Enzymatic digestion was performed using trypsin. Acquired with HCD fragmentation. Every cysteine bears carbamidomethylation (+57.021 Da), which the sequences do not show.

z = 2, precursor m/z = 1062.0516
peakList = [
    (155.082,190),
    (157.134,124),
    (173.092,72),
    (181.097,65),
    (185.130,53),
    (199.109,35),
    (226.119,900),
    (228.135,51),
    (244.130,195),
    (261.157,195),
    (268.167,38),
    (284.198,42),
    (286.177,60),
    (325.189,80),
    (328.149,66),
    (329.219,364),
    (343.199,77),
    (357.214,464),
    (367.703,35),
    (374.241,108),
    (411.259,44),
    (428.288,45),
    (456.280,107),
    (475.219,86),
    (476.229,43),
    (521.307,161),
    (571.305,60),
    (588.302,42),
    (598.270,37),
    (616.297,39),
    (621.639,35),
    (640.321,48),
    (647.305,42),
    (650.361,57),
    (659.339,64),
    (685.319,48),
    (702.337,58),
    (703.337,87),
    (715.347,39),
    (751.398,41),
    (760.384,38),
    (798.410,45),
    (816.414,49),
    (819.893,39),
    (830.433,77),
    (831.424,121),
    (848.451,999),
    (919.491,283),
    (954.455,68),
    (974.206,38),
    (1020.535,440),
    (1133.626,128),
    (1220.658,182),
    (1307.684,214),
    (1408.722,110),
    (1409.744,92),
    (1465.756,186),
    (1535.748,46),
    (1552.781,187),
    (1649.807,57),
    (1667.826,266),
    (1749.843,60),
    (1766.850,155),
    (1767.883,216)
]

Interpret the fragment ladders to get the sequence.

A precursor at m/z 1062.0516 with charge 2+ means a neutral mass of 2122.089 Da.

y series, reading in from the C-terminus, initial value water plus a proton (19.018):
y2 261.157: +242.139 = a gap that may be E + L/I, or K + N (this step gives no order)
y3 374.241: +113.084 = L/I
y4 521.307: +147.066 = F
y5 650.361: +129.054 = E
y6 751.398: +101.037 = T
y7 848.451: +97.053 = P
y8 919.491: +71.040 = A
y9 1020.535: +101.044 = T
y10 1133.626: +113.091 = L/I
y11 1220.658: +87.032 = S
y12 1307.684: +87.026 = S
y13 1408.722: +101.038 = T
y14 1465.756: +57.034 = G
y15 1552.781: +87.025 = S
y16 1667.826: +115.045 = D
Between the last y ion and the whole peptide (MH+): 455.27 = a stretch that the mass alone does not identify

Starting from a proton (1.007), the b series reads from the N-terminus:
b2 173.092: +172.085 = a gap that may be A + T (this step gives no order)
b3 244.130: +71.038 = A
b4 357.214: +113.084 = L/I
b5 456.280: +99.066 = V
b6 571.305: +115.025 = D
b ion 816.414: +245.109 = a stretch that the mass alone does not identify
b ion 1749.843: +933.429 = a stretch that the mass alone does not identify
Mass difference, last b ion to MH+ minus H2O: 355.24 = a stretch that the mass alone does not identify

Sequence with mass gaps: <172.085>ALVDSGTSSLTAPTEFL<242.139>. L = Leu or Ile.

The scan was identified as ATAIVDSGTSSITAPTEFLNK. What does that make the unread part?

- AT: calculated 172.085, observed 172.085
- NK: calculated 242.138, observed 242.139
Whole peptide: calculated 2122.079 Da, measured 2122.089.

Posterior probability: 99%
Fragment assignments: 155.082: b2-H2O; 157.134: int AI-CO; 173.092: b2; 181.097: int PT-H2O; 185.130: int AI; 199.109: int PT; 226.119: b3-H2O; 228.135: int LN; 244.130: b3; 261.157: y2; 268.167: int TAI-H2O; 284.198: int AIV; 286.177: int TAI; 328.149: int PTE; 329.219: a4; 357.214: b4; 374.241: y3; 428.288: a5; 456.280: b5; 475.219: int PTEF; 521.307: y4; 571.305: b6; 588.302: int PTEFL; 640.321: b7-H2O; 650.361: y5; 751.398: y6; 798.410: b9-H2O; 816.414: b9; 830.433: y7-H2O; 831.424: y7-NH3; 848.451: y7; 919.491: y8; 1020.535: y9; 1133.626: y10; 1220.658: y11; 1307.684: y12; 1408.722: y13; 1465.756: y14; 1535.748: y15-NH3; 1552.781: y15; 1649.807: y16-H2O; 1667.826: y16; 1749.843: b18; 1766.850: y17